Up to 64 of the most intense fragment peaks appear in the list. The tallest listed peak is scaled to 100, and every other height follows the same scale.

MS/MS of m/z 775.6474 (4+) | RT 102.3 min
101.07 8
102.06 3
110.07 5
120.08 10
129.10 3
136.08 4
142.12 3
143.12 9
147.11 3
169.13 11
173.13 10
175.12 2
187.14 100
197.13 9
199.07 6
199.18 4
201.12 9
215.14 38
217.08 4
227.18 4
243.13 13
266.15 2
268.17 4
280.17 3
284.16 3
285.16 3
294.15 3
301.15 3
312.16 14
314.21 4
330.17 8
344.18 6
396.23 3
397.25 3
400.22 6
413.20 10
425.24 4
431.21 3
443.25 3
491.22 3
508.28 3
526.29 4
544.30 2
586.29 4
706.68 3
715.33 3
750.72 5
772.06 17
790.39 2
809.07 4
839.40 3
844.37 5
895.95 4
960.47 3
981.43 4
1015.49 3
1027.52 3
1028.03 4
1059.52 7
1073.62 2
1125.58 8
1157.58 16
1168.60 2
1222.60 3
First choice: TIESILEPVAQQISHLVIM[Oxidation]HEEGEVD[Dehydrated]GK (very likely, 85%)
Formula: C135H219N35O46S; Monoisotopic mass: 3098.5594 Da; Organism: Homo sapiens; Observed mass: 3098.560 Da
Marked peaks: {"147.11": "y1", "301.15": "y3", "400.22": "y4", "586.29": "y6", "715.33": "y7", "844.37": "y8", "981.43": "y9", "491.22": "y9^2+", "839.40": "y15^2+", "895.95": "y16^2+", "1059.52": "y19^2+", "706.68": "y19^3+", "1157.58": "y21^2+", "772.06": "y21^3+", "215.14": "b2", "344.18": "b3", "431.21": "b4", "544.30": "b5", "129.10": "y1-H2O", "1015.49": "y18-NH3^2+", "1027.52": "y19-CH4SO^2+", "1125.58": "y21-CH4SO^2+", "197.13": "b2-H2O", "413.20": "b4-H2O", "526.29": "b5-H2O", "187.14": "a2", "173.13": "int. SI-CO", "199.07": "int. ES-H2O", "199.18": "int. IL-CO", "201.12": "int. SI", "217.08": "int. ES", "227.18": "int. IL", "243.13": "int. IE", "268.17": "int. PVA", "312.16": "int. IES-H2O", "314.21": "int. SIL", "330.17": "int. IES", "396.23": "int. PVAQ", "443.25": "int. IESI", "101.07": "Q immonium", "102.06": "E immonium", "110.07": "H immonium", "1028.03": "y19-CH4SO^2+ isotope"}

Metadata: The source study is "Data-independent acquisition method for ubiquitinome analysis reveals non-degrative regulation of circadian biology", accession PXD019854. Sampled organism(s): Homo sapiens. Experimental condition: strain: U2OS; material: cells; treatment: MG132 (proteasome inhibitor); dose: 10 µM; time: 4 h; medium: DMEM with 10% fetal bovine serum; extract: diGly (K-ε-GG) antibody enrichment; fraction: pool P1. Digestion enzyme: trypsin. The mass spectrometer used was Q Exactive, with HCD as the fragmentation method.